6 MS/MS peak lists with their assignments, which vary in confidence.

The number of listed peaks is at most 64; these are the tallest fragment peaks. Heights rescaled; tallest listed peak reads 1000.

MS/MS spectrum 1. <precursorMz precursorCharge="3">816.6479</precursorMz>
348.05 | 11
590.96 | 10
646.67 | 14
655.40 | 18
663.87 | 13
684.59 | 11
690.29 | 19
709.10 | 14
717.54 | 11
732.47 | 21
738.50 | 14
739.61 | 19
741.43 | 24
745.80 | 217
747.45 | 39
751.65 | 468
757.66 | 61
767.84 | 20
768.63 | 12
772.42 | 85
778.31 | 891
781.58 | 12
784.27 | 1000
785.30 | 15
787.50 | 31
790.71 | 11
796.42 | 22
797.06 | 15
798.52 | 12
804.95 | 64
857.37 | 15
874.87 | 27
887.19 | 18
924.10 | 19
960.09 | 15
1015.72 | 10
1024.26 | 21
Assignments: 796.42 b14²⁺; 732.47 y12-H3PO4²⁺; 772.42 y12-H2O²⁺; 874.87 y14-H3PO4²⁺; 747.45 b14-H3PO4²⁺; 784.27 p-H3PO4³⁺
Peptide call: EATNADREHGVES(+79.97)DS(+79.97)EEERK
P(correct): 0.95
Modified residues: phosphorylation on S13 and phosphorylation on S15
Bonds covered: 1 of 19
Order not fixed by the main ion series: E1-D14, S15-K20

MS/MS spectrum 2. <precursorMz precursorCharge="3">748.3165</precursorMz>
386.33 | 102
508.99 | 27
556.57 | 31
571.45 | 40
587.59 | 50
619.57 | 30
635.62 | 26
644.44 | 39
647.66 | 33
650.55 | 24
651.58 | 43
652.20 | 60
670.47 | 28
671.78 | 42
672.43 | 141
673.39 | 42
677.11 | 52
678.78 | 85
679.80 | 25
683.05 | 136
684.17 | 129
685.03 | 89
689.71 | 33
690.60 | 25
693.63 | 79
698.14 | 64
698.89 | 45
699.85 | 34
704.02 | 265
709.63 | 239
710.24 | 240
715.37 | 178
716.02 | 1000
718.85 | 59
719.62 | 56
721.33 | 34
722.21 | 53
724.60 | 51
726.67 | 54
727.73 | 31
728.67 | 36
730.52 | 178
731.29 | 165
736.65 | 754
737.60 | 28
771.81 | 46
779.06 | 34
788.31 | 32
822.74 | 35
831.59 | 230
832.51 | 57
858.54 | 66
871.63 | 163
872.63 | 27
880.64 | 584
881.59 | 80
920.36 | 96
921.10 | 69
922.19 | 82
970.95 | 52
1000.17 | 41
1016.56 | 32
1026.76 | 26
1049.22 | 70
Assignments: 571.45 y5; 672.43 y6; 858.54 y8; 1016.56 y10; 920.36 y17²⁺; 970.95 y18²⁺; 736.65 b14²⁺; 880.64 b17²⁺; 922.19 y18-H3PO4²⁺; 644.44 b13-H3PO4²⁺; 831.59 b17-H3PO4²⁺; 1000.17 b20-H3PO4²⁺; 716.02 p-H3PO4³⁺; 673.39 y6 isotope
Peptide call: SSQTPS(+79.97)PS(+79.97)HSASASVTSSLHK
P(correct): 0.30
Other contenders: SSQTPS(+79.97)PSHS(+79.97)ASASVTSSLHK (0.20); SSQT(+79.97)PS(+79.97)PSHSASASVTSSLHK (0.15); SSQT(+79.97)PSPS(+79.97)HSASASVTSSLHK (0.05); something unlisted (0.30)

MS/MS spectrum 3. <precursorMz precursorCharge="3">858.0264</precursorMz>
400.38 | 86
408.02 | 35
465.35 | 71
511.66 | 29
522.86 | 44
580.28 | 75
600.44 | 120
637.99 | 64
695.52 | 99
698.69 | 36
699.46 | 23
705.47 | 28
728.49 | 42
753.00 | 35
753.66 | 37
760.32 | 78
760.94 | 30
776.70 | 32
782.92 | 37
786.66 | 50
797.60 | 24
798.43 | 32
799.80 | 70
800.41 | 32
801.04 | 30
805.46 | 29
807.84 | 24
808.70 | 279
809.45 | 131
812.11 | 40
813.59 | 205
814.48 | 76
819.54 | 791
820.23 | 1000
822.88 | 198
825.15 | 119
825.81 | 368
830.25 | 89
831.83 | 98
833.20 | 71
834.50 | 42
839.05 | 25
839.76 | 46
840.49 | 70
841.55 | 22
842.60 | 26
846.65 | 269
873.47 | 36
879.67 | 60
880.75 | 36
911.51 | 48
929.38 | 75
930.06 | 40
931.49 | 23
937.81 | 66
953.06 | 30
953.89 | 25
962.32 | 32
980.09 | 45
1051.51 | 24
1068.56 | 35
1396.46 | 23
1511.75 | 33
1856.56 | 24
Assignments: 600.44 y5; 929.38 y8; 465.35 y8²⁺; 522.86 y9²⁺; 580.28 y10²⁺; 637.99 y11²⁺; 695.52 y12²⁺; 753.00 y13²⁺; 831.83 y15²⁺; 1068.56 b9; 911.51 y8-H2O; 809.45 y21-H2O³⁺; 1396.46 b12-NH3; 813.59 b14-H2O²⁺; 1856.56 b16-NH3; 825.81 p-H3PO4³⁺
Peptide call: QLS(+79.97)TREDGTDDDDDDDVPISKR
P(correct): 0.60
Other contenders: QLSTREDGT(+79.97)DDDDDDDVPISKR (0.20); QLST(+79.97)REDGTDDDDDDDVPISKR (0.15)

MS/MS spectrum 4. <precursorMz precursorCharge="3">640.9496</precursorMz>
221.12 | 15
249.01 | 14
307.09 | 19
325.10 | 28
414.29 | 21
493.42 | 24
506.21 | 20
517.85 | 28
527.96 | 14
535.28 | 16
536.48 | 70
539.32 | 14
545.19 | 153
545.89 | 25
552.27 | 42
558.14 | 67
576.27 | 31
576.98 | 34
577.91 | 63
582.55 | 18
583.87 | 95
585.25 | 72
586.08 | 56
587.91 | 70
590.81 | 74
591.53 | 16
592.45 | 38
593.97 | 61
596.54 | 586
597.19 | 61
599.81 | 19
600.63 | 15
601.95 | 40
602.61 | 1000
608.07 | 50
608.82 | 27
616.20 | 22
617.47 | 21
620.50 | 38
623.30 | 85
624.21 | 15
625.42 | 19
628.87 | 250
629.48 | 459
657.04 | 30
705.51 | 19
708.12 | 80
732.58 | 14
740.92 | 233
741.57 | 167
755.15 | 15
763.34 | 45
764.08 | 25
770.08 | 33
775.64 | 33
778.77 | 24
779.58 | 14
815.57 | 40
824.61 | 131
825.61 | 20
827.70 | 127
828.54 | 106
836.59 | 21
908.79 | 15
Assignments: 827.70 y7; 657.04 y11²⁺; 740.92 y13²⁺; 824.61 y14²⁺; 583.87 y15³⁺; 602.61 y16³⁺
Peptide call: DGTS(+79.97)PANELESHIQTNK
P(correct): 0.90
Modified residues: phosphorylation on S4
Bonds covered: 6 of 16
Order not fixed by the main ion series: P5-A6, N7-E10, S11-K17

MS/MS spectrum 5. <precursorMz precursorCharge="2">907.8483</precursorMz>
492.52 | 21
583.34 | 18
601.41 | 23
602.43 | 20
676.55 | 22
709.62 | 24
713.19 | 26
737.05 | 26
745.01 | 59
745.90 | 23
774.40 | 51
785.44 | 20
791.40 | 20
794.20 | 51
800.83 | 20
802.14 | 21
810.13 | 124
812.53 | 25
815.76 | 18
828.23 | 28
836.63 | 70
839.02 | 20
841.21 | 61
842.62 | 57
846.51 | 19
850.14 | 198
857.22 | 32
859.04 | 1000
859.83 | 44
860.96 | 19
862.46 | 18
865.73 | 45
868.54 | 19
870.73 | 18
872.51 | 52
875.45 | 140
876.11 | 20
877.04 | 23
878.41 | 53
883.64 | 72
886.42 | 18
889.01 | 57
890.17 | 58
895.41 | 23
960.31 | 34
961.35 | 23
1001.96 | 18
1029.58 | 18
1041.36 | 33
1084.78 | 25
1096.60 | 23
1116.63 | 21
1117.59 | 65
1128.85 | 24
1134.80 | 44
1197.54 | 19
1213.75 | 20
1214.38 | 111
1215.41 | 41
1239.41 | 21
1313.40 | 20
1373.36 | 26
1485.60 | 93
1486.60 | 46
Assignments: 774.40 y6; 960.31 y8; 1214.38 y10; 1041.36 b10; 791.40 y7-H3PO4; 862.46 y8-H3PO4; 828.23 b9-H3PO4; 1485.60 b14-H3PO4; 859.04 p-H3PO4²⁺; 961.35 y8 isotope; 1486.60 b14-H3PO4 isotope
Peptide call: VEASDVSS(+79.97)ADS(+79.97)DFIGR
P(correct): 0.60
Other contenders: VEASDVS(+79.97)SADS(+79.97)DFIGR (0.40)

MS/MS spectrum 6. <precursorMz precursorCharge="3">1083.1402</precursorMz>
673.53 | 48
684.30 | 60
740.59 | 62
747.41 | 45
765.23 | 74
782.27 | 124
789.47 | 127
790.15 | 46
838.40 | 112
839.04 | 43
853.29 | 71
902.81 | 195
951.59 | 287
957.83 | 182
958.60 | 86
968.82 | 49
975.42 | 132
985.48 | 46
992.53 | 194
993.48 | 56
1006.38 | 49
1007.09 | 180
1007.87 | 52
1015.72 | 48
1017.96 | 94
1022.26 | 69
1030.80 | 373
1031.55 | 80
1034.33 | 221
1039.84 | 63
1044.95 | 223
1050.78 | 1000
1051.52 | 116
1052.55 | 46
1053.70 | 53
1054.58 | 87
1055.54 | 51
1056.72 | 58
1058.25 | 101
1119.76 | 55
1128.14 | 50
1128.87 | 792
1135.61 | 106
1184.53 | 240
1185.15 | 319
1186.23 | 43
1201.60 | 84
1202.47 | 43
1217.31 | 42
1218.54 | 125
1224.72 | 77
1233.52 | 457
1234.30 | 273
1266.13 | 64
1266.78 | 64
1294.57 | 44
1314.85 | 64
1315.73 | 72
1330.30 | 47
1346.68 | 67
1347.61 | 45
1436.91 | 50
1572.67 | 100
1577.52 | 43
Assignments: 1054.58 y8; 838.40 y13²⁺; 902.81 y14²⁺; 951.59 y15²⁺; 1128.87 y18²⁺; 1185.15 y19²⁺; 1233.52 y20²⁺; 1034.33 y25³⁺; 782.27 b6; 992.53 b8; 1218.54 b10; 1346.68 b11; 1572.67 b13; 684.30 y11-H3PO4²⁺; 789.47 y13-H3PO4²⁺; 1184.53 y20-H3PO4²⁺; 1266.13 y21-H3PO4²⁺; 1201.60 b10-NH3; 975.42 b16²⁺ or b8-NH3; 1030.80 b17-H2O²⁺ or y17-H3PO4²⁺; 1050.78 p-H3PO4³⁺; 993.48 b8 isotope; 1055.54 y8 isotope; 1202.47 b10-NH3 isotope; 1347.61 b11 isotope
Peptide call: FVEENYPLPEQPEPLS(+79.97)EDDS(+79.97)VKELQR
P(correct): 0.99
Modified residues: phosphorylation on S16 and phosphorylation on S20
Bonds covered: 9 of 25
Order not fixed by the main ion series: V2-Y6, P9-E10, P14-D18, D19-R26

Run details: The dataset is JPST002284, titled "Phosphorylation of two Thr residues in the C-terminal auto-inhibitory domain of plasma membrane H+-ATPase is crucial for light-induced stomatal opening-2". Taxonomy: Arabidopsis thaliana. Proteolysis: trypsin. The mass spectrometer used for acquisition was LTQ Orbitrap. MS2 resolution: low (0.5 m/z tolerance).